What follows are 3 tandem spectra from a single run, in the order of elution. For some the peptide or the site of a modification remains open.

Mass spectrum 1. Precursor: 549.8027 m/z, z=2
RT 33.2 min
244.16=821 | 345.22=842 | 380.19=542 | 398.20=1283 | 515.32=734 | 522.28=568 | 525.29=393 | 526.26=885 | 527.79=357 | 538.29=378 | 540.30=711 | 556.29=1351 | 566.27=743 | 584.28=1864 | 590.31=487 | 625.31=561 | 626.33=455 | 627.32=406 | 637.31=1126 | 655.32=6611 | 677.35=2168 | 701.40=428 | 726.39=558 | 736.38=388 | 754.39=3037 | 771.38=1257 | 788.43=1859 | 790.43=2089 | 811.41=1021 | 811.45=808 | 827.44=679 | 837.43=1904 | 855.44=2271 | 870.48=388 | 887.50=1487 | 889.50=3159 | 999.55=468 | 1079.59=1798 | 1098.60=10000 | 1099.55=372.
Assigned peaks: none made
Putative peptide: unknown

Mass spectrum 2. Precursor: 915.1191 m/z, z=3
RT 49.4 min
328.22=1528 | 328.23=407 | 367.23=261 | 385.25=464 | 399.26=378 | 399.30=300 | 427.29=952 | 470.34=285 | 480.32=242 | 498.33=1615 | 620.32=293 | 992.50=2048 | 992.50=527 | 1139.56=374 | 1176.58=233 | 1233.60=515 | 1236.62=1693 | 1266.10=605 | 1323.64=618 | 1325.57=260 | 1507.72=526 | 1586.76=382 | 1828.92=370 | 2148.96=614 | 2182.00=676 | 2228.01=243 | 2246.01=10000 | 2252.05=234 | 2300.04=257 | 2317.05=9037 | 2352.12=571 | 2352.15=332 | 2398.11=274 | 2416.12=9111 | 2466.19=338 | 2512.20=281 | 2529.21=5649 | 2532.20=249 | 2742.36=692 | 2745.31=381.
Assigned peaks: y8 992.50, y9 1139.56, y10 1236.62, y11 1323.64, y17 2148.96, y18 2246.01, y19 2317.05, y20 2416.12, y21 2529.21, b3 328.22, b4 427.29, b5 498.33, b13 1507.72, y18-H2O 2228.01, y19-NH3 2300.04, y20-CH4SO 2352.12, y20-H2O 2398.11, y21-NH3 2512.20, b5-H2O 480.32, b11-H2O(2+) 620.32, b14-H2O 1586.76, a4 399.30, a5 470.34
Putative peptide: TLIVAPYTTHC(cam)YSPFPTQC(cam)LM(ox)VK (0.90)
Theoretical neutral mass: 2742.3220 Da; Bond coverage: 9 of 22

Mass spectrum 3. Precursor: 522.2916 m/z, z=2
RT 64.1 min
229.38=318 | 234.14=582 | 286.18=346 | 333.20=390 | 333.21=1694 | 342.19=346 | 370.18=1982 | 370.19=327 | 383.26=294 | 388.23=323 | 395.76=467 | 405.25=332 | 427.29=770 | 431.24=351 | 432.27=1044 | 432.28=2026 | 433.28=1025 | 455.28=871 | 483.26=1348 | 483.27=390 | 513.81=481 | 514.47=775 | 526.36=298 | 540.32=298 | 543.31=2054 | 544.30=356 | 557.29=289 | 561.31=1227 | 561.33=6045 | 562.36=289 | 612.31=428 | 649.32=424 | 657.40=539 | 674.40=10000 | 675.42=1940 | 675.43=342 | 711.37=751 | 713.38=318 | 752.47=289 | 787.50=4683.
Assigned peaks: none made
Putative peptide: unassigned

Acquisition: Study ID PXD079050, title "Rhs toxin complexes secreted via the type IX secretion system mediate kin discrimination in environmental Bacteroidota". The sample was taken from Chryseobacterium nematophagum. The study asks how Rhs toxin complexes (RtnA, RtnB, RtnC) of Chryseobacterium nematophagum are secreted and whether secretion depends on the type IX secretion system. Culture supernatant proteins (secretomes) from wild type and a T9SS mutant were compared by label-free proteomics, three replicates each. The sample: material: culture supernatant (secreted proteins); time: overnight culture; extract: TCA precipitation. The digesting enzyme was trypsin. MS used: timsTOF HT.